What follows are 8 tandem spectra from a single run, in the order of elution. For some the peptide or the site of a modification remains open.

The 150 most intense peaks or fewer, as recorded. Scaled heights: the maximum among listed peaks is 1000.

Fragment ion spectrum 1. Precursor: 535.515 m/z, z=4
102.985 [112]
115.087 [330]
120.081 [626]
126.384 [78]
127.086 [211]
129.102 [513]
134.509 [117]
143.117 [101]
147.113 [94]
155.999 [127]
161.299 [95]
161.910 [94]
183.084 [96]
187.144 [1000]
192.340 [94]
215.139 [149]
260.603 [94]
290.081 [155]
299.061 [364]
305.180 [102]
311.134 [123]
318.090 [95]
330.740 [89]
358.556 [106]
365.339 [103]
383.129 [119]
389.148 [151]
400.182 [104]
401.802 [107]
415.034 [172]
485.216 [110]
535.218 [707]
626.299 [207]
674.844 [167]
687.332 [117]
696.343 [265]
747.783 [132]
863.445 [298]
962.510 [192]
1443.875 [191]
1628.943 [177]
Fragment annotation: a2 = 115.087, imm. F = 120.081, y1-H2O = 129.102, imm. K(ac) = 143.117, y1 = 147.113, y3 = 305.180, int(C(cam)EV) = 389.148, b4 = 400.182, y11 2+ = 626.299, y8 = 863.445, y9 = 962.510
Best hit: AAEQAVFK(ac)C(cam)EVSDEKVTGK picked at isotope +1 (90%)

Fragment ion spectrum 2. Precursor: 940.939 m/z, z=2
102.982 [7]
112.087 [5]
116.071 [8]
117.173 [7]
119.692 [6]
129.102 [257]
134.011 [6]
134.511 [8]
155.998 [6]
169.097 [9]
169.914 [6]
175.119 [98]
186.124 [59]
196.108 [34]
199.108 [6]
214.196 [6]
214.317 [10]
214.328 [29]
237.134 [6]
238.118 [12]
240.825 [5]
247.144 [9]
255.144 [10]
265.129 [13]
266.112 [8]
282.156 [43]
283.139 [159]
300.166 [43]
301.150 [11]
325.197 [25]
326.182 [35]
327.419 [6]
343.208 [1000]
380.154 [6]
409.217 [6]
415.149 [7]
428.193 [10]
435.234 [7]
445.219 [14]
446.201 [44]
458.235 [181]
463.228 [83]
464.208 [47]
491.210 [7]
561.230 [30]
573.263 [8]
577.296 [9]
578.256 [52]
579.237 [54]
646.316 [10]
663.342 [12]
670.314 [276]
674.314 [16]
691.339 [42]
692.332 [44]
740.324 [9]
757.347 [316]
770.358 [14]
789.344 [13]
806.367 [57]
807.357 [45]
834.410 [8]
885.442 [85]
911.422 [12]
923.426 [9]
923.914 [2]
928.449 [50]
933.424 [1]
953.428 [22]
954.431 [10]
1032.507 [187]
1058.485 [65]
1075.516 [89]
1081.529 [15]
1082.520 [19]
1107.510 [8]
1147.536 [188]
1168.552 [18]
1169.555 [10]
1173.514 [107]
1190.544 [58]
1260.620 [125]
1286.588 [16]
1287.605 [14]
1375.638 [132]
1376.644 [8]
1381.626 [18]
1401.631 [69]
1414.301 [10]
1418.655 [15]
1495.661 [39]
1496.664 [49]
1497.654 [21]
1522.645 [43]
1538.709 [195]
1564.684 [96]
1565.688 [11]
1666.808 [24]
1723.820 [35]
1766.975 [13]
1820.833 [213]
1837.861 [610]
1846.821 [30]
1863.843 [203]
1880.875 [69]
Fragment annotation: imm. R-NH3 = 112.087, int(PA) = 169.097, y1 = 175.119, int(GK) = 186.124, b3-H2O = 282.156, b3-NH3 = 283.139, b3 = 300.166, y3-H2O = 325.197, y3-NH3 = 326.182, y3 = 343.208, a4 = 435.234, b4-H2O = 445.219, b4-NH3 = 446.201, y4 = 458.235, b4 = 463.228, int(DLDF) = 491.210, b5-NH3 = 561.230, y5 = 573.263, b5 = 578.256, a6 = 663.342, y6 = 670.314, b6-NH3 = 674.314, b6 = 691.339, y7-NH3 = 740.324, y7 = 757.347, b7-NH3 = 789.344, b7 = 806.367, y8-NH3 = 911.422, y8 = 928.449, b8 = 953.428, b8 iso1 = 954.431, y9-NH3 = 1058.485, y9 = 1075.516, b9-NH3 = 1107.510, y10-NH3 = 1173.514, y10 = 1190.544, y11-NH3 = 1286.588, y12-NH3 = 1401.631, y12 = 1418.655, y13-NH3 = 1564.684, y13-NH3 iso1 = 1565.688, precursor = 1880.875
Best hit: NGKYDLDFK(carb)SPDDPAR (90%)

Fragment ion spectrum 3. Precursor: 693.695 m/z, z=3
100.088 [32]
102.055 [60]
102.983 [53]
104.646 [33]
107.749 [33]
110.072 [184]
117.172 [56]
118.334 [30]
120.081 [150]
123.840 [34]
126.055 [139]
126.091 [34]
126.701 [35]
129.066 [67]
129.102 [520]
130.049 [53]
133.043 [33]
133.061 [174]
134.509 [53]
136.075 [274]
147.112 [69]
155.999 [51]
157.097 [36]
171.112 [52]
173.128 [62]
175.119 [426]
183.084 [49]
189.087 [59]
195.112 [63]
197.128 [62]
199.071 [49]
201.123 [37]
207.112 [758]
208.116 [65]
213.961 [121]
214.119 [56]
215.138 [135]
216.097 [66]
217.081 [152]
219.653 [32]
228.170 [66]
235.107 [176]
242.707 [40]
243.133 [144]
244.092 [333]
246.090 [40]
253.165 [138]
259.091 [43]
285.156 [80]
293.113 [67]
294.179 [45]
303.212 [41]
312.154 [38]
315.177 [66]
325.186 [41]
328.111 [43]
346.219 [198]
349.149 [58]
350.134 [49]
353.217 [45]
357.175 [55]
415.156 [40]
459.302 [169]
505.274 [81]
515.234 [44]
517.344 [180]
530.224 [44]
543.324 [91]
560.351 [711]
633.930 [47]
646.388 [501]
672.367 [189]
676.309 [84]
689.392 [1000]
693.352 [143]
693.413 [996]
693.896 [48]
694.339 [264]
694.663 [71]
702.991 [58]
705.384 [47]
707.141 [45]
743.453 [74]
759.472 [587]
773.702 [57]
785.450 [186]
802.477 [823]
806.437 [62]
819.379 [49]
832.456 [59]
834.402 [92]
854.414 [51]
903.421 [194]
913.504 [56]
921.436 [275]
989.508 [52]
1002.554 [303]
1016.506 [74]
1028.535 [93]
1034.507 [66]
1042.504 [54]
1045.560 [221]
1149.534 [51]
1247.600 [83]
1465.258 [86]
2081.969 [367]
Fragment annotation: imm. E = 102.055, imm. Y = 136.075, y1 = 175.119, b2 = 228.170, b3-NH3 = 325.186, y2 = 346.219, int(NAY) = 349.149, int(LDQ) = 357.175, y3 = 459.302, y4-NH3 = 543.324, y4 = 560.351, y5-NH3 = 672.367, y5 = 689.392, y6-NH3 = 785.450, y6 = 802.477, b7 = 834.402, b8-H2O = 903.421, y7-NH3 = 913.504, b8 = 921.436, b9-H2O = 1016.506, y8-NH3 = 1028.535, b9 = 1034.507, y8 = 1045.560, b10 = 1149.534
Best hit: VKNAYEESLDQLETLK(carb)R (90%)

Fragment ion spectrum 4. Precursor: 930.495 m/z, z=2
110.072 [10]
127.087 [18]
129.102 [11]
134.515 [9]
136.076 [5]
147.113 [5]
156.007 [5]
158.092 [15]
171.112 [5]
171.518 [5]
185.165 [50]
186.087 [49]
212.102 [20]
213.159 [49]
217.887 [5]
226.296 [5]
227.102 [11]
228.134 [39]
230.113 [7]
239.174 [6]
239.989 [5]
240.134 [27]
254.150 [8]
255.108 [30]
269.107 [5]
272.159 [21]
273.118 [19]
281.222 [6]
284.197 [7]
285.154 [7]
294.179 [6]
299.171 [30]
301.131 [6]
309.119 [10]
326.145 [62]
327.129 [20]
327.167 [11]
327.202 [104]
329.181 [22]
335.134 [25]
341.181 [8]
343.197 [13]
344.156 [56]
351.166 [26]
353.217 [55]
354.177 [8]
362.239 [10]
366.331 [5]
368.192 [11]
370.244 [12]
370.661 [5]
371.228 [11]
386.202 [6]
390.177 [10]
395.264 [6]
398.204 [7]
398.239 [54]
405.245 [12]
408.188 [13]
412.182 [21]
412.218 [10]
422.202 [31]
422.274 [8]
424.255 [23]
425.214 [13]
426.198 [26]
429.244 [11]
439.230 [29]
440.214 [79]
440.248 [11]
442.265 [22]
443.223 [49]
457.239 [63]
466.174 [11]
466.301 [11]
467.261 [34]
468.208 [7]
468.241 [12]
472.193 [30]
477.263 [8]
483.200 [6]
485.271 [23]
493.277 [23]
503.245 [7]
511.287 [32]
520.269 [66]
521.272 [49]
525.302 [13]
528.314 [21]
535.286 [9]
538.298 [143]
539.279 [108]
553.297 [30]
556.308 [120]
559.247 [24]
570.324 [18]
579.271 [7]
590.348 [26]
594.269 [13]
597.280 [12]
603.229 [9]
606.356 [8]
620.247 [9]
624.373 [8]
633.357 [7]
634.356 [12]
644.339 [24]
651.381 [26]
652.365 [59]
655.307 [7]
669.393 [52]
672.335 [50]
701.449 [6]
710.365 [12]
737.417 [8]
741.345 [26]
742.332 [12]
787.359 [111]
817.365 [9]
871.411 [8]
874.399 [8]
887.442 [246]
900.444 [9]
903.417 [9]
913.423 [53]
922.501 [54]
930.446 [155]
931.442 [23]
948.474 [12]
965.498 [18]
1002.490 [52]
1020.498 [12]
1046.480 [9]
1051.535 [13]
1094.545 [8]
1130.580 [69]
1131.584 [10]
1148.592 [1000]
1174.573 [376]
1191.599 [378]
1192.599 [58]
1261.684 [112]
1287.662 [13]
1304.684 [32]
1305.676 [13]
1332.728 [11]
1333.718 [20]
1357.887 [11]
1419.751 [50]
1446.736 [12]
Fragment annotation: y1-H2O = 129.102, y1 = 147.113, a2 = 185.165, int(ASA-H2O) = 212.102, b2 = 213.159, int(ASA) = 230.113, int(SAI-H2O) = 254.150, int(NAS-H2O) = 255.108, int(SAI) = 272.159, int(NAS) = 273.118, int(LNA) = 299.171, b3 = 327.202, int(ASAI) = 343.197, int(NASA) = 344.156, a4 = 370.244, int(LNAS) = 386.202, b4 = 398.239, y3 = 405.245, int(PEGQ) = 412.182, b5-H2O = 467.261, b5-NH3 = 468.241, b5 = 485.271, y4-NH3 = 503.245, y4 = 520.269, a6 = 528.314, b6-H2O = 538.298, b6-NH3 = 539.279, b6 = 556.308, int(PEGQF) = 559.247, y5 = 633.357, b7-H2O = 651.381, b7-NH3 = 652.365, b7 = 669.393, int(PEGQFI) = 672.335, y8-NH3 = 948.474, y8 = 965.498, y9 = 1094.545, y10-NH3 = 1174.573, y10 = 1191.599, y10 iso1 = 1192.599, y11-NH3 = 1287.662, y11 = 1304.684
Best hit: VLNASAIPEGQFIDSK(carb)K (75%); else VLNASAIPEGQFIDSKK(carb) (10%)

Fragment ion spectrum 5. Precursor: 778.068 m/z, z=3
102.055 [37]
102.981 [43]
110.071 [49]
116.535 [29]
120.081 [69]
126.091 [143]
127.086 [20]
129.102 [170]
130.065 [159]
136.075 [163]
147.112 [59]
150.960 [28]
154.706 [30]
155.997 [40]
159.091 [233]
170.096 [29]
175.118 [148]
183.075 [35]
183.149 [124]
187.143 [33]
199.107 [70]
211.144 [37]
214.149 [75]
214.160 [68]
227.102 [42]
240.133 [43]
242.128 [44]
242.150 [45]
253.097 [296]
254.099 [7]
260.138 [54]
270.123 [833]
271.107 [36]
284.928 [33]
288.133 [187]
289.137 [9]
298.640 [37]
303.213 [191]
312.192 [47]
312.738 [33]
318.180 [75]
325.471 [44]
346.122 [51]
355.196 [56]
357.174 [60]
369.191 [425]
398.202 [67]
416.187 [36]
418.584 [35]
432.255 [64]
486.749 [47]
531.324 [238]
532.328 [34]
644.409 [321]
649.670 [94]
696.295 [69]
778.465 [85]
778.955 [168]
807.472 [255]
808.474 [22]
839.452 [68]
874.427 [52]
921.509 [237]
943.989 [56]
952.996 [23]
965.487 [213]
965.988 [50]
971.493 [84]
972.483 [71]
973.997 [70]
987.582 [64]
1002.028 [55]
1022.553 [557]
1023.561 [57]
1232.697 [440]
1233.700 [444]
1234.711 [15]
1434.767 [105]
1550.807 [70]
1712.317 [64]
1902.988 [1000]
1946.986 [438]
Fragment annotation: imm. E = 102.055, imm. K(ac)-NH3 = 126.091, imm. Y = 136.075, imm. W = 159.091, y1 = 175.118, int(PI-CO) = 183.149, int(PE-CO) = 199.107, int(PI) = 211.144, int(PE) = 227.102, a2 = 260.138, b2-H2O = 270.123, b2 = 288.133, b2 iso1 = 289.137, y2 = 303.213, int(PIT) = 312.192, int(GSPI) = 355.196, b3-H2O = 369.191, y3 = 432.255, y4 = 531.324, y4 iso1 = 532.328, y5 = 644.409, y6 = 807.472, y6 iso1 = 808.474, y7 = 921.509, y8 = 1022.553, y8 iso1 = 1023.561, y10 = 1232.697, y10 iso1 = 1233.700, y10 iso2 = 1234.711
Best hit: WTVPEK(ac)DGGSPITNYIVEKR picked at isotope +1 (99%)

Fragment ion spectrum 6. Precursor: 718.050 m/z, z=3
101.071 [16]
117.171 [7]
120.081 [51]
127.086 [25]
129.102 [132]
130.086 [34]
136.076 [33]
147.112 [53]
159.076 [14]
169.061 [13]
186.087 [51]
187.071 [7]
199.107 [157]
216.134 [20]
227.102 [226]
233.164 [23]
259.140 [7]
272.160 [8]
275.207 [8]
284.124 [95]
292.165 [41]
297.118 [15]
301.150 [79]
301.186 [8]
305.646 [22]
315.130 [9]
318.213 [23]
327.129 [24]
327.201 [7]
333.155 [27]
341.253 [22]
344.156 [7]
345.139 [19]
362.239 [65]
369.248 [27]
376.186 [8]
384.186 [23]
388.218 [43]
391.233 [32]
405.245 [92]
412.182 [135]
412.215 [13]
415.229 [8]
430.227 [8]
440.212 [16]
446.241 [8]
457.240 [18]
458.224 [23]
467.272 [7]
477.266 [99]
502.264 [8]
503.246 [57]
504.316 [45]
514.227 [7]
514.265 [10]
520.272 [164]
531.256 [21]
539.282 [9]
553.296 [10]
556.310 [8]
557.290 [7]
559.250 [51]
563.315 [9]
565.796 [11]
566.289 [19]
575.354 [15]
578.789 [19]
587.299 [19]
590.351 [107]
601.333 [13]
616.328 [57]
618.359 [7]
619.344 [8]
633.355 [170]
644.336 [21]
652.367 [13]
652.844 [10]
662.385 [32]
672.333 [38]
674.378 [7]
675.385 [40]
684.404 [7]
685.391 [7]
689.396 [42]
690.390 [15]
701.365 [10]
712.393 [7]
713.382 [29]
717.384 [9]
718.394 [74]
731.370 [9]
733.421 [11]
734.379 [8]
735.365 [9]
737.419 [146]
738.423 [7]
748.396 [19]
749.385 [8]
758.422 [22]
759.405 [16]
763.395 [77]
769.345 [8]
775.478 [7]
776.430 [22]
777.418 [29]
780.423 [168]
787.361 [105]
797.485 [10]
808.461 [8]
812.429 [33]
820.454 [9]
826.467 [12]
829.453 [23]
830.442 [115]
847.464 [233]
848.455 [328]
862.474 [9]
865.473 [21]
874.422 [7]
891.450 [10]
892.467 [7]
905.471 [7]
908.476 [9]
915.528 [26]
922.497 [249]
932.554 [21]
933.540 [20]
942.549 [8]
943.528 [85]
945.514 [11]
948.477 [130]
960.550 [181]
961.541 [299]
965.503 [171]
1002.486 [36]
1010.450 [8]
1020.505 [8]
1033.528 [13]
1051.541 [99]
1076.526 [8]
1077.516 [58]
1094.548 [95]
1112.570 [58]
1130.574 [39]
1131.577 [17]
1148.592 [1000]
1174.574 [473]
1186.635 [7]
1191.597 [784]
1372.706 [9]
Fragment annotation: imm. Q = 101.071, imm. F = 120.081, y1-H2O = 129.102, y1-NH3 = 130.086, imm. Y = 136.076, y1 = 147.112, b2-NH3 2+ = 159.076, int(SAI) = 272.160, y2 = 275.207, int(PEG) = 284.124, int(EGQ-H2O) = 297.118, int(EGQ) = 315.130, int(GQF) = 333.155, int(N(deam)ASA) = 345.139, y3 = 362.239, int(FID) = 376.186, a3 = 405.245, int(PEGQ) = 412.182, b3-H2O = 415.229, int(GQFI) = 446.241, y4 = 477.266, int(PEGQF) = 559.250, y10-H2O 2+ = 565.796, y10-NH3 2+ = 566.289, y5 = 590.351, int(PEGQFI) = 672.333, y13-H2O 2+ = 701.365, y6 = 737.419, y6 iso1 = 738.423, y7-H2O = 847.464, y7-NH3 = 848.455, y7 = 865.473, y8-NH3 = 905.471, y8 = 922.497, y9-H2O = 1033.528, y9 = 1051.541, y10-H2O = 1130.574, y10-H2O iso1 = 1131.577, y10 = 1148.592
Best hit: YK(ac)VLN(deam)ASAIPEGQFIDSKK picked at isotope +1 (80%); else YK(ac)VLNASAIPEGQFIDSKK picked at isotope +2 (10%)

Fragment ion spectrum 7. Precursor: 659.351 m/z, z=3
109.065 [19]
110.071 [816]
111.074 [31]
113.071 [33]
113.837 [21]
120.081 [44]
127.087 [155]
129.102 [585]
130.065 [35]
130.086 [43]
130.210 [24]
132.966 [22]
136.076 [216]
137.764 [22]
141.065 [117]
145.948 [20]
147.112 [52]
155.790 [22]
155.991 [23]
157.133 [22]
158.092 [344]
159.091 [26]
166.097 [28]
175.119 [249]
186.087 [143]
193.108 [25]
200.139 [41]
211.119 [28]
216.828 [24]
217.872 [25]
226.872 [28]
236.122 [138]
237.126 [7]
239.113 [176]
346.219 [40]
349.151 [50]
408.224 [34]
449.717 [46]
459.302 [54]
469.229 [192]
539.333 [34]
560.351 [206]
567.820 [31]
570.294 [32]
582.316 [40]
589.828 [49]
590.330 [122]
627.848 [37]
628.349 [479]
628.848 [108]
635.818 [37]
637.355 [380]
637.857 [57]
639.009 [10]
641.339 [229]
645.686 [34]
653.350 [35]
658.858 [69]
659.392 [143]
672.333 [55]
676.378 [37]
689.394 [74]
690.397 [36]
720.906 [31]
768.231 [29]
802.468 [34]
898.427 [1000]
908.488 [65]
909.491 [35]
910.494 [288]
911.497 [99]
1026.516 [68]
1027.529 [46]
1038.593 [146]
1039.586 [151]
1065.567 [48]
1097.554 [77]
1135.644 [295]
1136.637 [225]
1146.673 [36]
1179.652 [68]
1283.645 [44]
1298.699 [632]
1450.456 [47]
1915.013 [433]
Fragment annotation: imm. H = 110.071, imm. H iso1 = 111.074, imm. F = 120.081, y1-H2O = 129.102, y1-NH3 = 130.086, imm. Y = 136.076, y1 = 147.112, imm. W = 159.091, a2 = 211.119, b2 = 239.113, y4 = 408.224, y8 2+ = 449.717, y6 = 672.333, y8 = 898.427, y16-H2O 2+ = 910.494, y9 = 1026.516, y10 = 1097.554, y11 = 1283.645
Best hit: HTVALK(ac)WAKPEYTGGFK picked at isotope +1 (99%)

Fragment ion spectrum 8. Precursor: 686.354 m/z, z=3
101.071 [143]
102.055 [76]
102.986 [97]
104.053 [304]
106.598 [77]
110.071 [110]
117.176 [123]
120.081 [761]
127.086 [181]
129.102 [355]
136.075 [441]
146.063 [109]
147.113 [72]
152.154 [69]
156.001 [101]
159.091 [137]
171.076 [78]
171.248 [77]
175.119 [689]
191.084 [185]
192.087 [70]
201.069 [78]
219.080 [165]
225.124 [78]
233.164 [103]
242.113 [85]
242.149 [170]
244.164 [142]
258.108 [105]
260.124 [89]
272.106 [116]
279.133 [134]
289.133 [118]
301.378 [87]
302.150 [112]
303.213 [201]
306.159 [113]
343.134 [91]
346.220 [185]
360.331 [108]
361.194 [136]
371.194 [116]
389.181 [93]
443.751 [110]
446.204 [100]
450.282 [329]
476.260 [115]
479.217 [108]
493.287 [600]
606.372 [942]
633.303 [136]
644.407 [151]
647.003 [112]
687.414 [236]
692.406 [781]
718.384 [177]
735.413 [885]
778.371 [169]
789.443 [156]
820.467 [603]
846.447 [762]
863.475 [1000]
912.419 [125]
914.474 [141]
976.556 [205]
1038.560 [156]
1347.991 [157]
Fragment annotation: imm. Q = 101.071, imm. E = 102.055, imm. M = 104.053, imm. F = 120.081, y1 = 175.119, a2 = 191.084, b2-H2O = 201.069, b2 = 219.080, int(STA-H2O) = 242.113, int(IQ) = 242.149, int(QE) = 258.108, int(STA) = 260.124, b3-H2O = 272.106, y2 = 346.220, int(IQE) = 371.194, y3-NH3 = 476.260, y3 = 493.287, y4 = 606.372, b6-H2O = 633.303, y5-NH3 = 718.384, y5 = 735.413, y6-NH3 = 846.447, y6 = 863.475, y7 = 976.556
Best hit: M(ox)AATFIGNSTAIQELFK(carb)R (40%)

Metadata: Derived from Mus musculus. Experimental condition: genotype: PABPN1 knockdown (shRNA); extract: acetyl-lysine peptide enrichment. The digesting enzyme was trypsin. Source instrument: Q Exactive.